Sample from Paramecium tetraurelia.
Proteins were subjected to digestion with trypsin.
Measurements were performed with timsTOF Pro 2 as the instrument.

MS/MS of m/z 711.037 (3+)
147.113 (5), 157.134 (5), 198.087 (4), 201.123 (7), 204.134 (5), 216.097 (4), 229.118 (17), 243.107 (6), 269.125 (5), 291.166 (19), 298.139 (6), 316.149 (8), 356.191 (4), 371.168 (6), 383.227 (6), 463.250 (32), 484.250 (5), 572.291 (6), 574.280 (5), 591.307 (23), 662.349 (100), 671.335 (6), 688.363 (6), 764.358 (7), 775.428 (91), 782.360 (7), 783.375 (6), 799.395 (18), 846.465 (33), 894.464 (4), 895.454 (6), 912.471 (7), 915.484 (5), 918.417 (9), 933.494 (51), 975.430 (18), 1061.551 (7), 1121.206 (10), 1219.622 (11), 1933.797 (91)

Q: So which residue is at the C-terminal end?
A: Lysine, written K.

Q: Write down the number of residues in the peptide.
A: Length: 21 residues.

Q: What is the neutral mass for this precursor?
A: The calculation (m/z − 1.00728) × 3 returns 2130.089 Da.

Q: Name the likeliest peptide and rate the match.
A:
* LDSLNQQIGTQSAIAQTASGK - 99%

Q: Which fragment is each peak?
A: 147.11 = y1 +K | 204.13 = y2 +G | 291.17 = y3 +S | 463.25 = y5 +TA | 591.31 = y6 +Q | 662.35 = y7 +A | 775.43 = y8 +I | 846.47 = y9 +A | 933.49 = y10 +S | 1061.55 = y11 +Q | 1219.62 = y13 +GT | 229.12 = b2 +LD | 316.15 = b3 +S | 671.34 = b6 +LNQ | 799.40 = b7 +Q | 912.47 = b8 +I | 574.28 = y6-NH3 | 915.48 = y10-H2O | 298.14 = b3-H2O | 782.36 = b7-NH3 | 894.46 = b8-H2O | 895.45 = b8-NH3 | 201.12 = a2 | 198.09 = int. QS-H2O | 216.10 = int. QS | 243.11 = int. NQ | 356.19 = int. LNQ | 371.17 = int. NQQ | 484.25 = int. LNQQ

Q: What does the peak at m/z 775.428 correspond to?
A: m/z 775.428 corresponds to y8, i.e. the last 8 residues (IAQTASGK), charge 1+.